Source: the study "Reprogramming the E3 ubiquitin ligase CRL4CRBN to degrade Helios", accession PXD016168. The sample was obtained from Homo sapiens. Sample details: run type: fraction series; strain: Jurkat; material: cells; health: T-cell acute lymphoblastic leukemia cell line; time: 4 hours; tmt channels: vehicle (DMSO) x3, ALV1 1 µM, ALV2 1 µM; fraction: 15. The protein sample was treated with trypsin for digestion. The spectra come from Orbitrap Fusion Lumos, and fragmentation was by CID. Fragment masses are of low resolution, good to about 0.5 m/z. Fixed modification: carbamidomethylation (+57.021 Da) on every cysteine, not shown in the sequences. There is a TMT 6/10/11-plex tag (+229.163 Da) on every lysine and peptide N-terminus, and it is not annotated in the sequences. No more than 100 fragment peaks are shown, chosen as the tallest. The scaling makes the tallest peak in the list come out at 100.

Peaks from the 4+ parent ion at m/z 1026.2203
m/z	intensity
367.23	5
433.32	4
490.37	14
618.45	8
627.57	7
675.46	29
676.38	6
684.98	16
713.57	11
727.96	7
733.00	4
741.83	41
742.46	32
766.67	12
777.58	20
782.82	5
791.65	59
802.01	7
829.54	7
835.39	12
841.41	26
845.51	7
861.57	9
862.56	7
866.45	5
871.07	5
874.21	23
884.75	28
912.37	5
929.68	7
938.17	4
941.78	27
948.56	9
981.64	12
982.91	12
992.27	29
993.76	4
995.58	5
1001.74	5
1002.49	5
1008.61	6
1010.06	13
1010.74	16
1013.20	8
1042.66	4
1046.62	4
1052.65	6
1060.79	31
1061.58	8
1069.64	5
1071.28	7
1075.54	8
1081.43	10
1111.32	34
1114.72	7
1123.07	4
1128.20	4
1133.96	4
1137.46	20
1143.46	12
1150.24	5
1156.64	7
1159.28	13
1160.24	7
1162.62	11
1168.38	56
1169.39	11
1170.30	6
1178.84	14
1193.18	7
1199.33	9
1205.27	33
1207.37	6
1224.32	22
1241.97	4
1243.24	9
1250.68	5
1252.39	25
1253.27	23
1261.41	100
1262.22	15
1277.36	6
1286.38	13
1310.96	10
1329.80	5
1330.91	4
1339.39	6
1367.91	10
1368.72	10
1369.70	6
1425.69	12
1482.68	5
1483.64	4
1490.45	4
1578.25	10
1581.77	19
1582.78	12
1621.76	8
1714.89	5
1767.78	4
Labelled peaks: y23²⁺ (1261.41), b12²⁺ (791.65), y22²⁺ (1168.38), b11²⁺ (741.83), y21²⁺ (1111.32), b32³⁺ (1205.27), y20²⁺ (1060.79), y5 (675.46), b15²⁺ (992.27), b13²⁺ (884.75), b14²⁺ (941.78), y23³⁺ (841.41), y16²⁺ or y24³⁺ (874.21), b12 (1581.77), b9²⁺ (684.98), y3 (490.37), b19²⁺ (1178.84), y22-H2O²⁺ (1159.28), y19²⁺ (1010.06), b22²⁺ (1286.38), y18²⁺ (981.64), b30³⁺ (1143.46), b10 (1425.69), y13²⁺ (766.67), b12 M+1 (1582.78), b10²⁺ (713.57), y26²⁺ (1367.91), b29³⁺ (1081.43), y24²⁺ (1310.96), b34³⁺ (1243.24), y6 (861.57), y7 (948.56), y4 (618.45), b17²⁺ (1071.28), b18²⁺ (1114.72), y15²⁺ (845.51), b8²⁺ (627.57), y14²⁺ (802.01), y5 M+1 (676.38), y25²⁺ (1339.39), b20²⁺ (1207.37), b1 (367.23), b5 (866.45), y8-NH3 (1002.49), b21²⁺ (1250.68), b6 (995.58), b23²⁺ (1329.80), b11 (1482.68), y17²⁺ (938.17), b16²⁺ (1042.66), b11 M+1 (1483.64), y2 (433.32)
Rank 1: HPSWEEEEDGGVWNTTGSQGSASSHNSASWGQGGK
Chance of being right: 0.99
Next best: n/a
PTMs: only the fixed ones
Molecular formula: C168[13C]8H255N49[15N]2O63
Mass error: -0.1 ppm
Explained intensity: 67%
Bond coverage: 26 of 34
Source protein: Trinucleotide repeat-containing gene 6B protein (TNRC6B, Q9UPQ9)
Protein positions: 1009-1043
Protein's organism: Homo sapiens
Precursor neutral mass: 4100.852 Da
Order not shown by the fragments: P2-E5, S24-A28